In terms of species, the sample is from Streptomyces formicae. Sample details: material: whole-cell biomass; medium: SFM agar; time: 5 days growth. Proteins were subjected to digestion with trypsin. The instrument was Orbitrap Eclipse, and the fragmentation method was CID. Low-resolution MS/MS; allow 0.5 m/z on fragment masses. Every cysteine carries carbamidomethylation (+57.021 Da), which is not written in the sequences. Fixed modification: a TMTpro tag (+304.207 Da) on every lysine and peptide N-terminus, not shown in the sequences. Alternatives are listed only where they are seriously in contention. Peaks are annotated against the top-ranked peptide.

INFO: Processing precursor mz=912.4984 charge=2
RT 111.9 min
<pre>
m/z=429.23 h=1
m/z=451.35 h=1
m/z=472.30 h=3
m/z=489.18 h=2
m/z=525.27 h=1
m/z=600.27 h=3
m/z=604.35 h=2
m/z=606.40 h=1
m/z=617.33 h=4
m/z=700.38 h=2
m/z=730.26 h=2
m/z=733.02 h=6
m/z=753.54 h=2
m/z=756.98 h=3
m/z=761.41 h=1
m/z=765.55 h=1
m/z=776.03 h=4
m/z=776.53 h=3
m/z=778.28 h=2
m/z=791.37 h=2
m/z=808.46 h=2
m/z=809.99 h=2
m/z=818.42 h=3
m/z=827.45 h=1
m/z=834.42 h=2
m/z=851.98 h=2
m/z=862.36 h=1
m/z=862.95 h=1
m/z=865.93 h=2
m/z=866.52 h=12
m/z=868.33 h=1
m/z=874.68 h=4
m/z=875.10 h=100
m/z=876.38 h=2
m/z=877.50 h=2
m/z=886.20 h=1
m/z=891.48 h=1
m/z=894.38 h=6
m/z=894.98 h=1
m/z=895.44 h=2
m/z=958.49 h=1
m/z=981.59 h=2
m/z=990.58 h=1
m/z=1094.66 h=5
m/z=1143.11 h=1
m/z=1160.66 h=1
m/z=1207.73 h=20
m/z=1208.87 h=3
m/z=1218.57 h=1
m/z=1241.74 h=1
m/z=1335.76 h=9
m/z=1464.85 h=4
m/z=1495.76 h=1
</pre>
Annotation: 617.33: y6 | 753.54: b4 | 866.52: b5 | 981.59: b6 | 1094.66: b7 | 1207.73: b8 | 1335.76: b9 | 1464.85: b10 | 472.30: y5-NH3 | 600.27: y6-NH3 | 1208.87: b8 iso1
Ranked matches:
#1 GMLFLDLIQEGNLG (confidence 0.99)
Calculated monoisotopic mass: 1822.9824 Da | Error: -0.1 ppm | Neutral mass: 1822.982 Da | Cleavage: one end was not made by the enzyme